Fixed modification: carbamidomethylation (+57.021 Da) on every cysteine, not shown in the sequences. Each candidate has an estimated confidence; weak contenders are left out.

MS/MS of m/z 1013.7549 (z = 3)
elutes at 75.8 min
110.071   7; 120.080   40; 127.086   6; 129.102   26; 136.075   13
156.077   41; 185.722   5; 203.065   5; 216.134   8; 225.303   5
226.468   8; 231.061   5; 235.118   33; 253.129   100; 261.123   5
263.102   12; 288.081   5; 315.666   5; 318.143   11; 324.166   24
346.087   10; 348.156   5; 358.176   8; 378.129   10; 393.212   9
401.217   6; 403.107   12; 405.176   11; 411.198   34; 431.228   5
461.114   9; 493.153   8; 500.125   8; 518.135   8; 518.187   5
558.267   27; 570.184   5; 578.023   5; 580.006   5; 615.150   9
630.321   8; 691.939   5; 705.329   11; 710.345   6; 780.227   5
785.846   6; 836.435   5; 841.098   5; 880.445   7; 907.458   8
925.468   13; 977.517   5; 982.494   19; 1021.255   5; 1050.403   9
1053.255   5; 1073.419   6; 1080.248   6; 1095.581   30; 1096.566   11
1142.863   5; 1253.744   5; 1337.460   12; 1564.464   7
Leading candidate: KSPYGPPPTGLFDDDDGDDDDDFFSAPH, probable
Mods: none | Error: +2.1 ppm | Backbone bonds with an ion: 12 of 27 | Precursor neutral mass: 3038.243 Da
Matched peaks: immonium H (110.071) | immonium F (120.080) | immonium Y (136.075) | y_1 (156.077) | internal DD-CO (203.065) | b_2 (216.134) | internal DD (231.061) | y_2-H2O (235.118) | y_2 (253.129) | internal PY (261.123) | internal FD (263.102) | internal DDG (288.081) | b_6(2+) (315.666) | internal PYG (318.143) | y_3 (324.166) | internal DDD (346.087) | internal SPY (348.156) | internal FDD (378.129) | internal PPPT (393.212) | internal DDDG (403.107) | internal SPYG (405.176) | y_4 (411.198) | internal DDDD (461.114) | internal FDDD (493.153) | y_5 (558.267) | b_6 (630.321) | y_6 (705.329) | b_7-NH3 (710.345) | b_15-NH3(2+) (785.846) | b_9-H2O (907.458) | b_9 (925.468) | b_10 (982.494) | y_9 (1050.403) | b_11 (1095.581)

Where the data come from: Organism(s): Homo sapiens. Experimental condition: clinical group: histologically normal; time: adult; material: B cells; extract: basic reversed-phase peptide fractionation; method: basic reversed-phase fractionation, LTQ Orbitrap Elite; fraction: 05. The fragments were produced by HCD.